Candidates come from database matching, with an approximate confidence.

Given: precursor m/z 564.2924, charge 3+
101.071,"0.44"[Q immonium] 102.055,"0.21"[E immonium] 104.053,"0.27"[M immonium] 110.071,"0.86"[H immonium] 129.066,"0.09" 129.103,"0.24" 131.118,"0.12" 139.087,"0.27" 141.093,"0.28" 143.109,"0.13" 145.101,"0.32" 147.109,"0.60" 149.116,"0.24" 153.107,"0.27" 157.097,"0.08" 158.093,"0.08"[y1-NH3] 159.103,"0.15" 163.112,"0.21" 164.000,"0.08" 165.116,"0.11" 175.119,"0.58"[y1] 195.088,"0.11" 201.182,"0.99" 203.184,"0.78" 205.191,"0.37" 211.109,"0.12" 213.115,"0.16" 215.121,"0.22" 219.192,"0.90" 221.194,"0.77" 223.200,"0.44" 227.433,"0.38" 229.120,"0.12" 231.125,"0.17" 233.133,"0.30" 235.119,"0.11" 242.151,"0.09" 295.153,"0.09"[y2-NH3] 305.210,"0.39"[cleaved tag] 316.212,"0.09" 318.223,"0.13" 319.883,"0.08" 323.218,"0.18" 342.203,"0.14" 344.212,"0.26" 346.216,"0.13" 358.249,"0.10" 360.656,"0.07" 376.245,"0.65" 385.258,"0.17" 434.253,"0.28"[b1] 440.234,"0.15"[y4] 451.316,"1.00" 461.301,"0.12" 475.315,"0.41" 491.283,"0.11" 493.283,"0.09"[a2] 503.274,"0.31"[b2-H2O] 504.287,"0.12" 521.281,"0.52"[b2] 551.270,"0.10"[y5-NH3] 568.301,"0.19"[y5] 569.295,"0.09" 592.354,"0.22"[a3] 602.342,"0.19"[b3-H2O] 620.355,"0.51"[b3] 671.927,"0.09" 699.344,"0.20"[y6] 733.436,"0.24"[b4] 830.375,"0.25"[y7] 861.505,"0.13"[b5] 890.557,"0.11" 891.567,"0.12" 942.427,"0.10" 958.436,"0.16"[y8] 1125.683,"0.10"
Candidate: (itraq8)-ESVLQMMQAGHR (99%)
Theoretical neutral mass: 1689.8597 Da
Precursor mass error: -2.6 ppm
Share of listed intensity explained: 32%
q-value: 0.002
Protein: Lon protease homolog, mitochondrial (LONP1, A0A8C2PBZ7)
Organism: Capra hircus
Order not fixed by the main ion series: A9-H11

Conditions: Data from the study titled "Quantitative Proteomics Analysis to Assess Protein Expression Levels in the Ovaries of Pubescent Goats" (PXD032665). Sample organism: Capra hircus. The study compares ovarian protein abundance between prepubertal and pubertal goats of an indigenous breed to find proteins linked to puberty onset. Left ovaries from three prepubertal and three pubertal goats were labelled with iTRAQ, pooled and analysed together by LC-MS/MS. enzyme=trypsin. Mass spectrometer used: Q Exactive HF.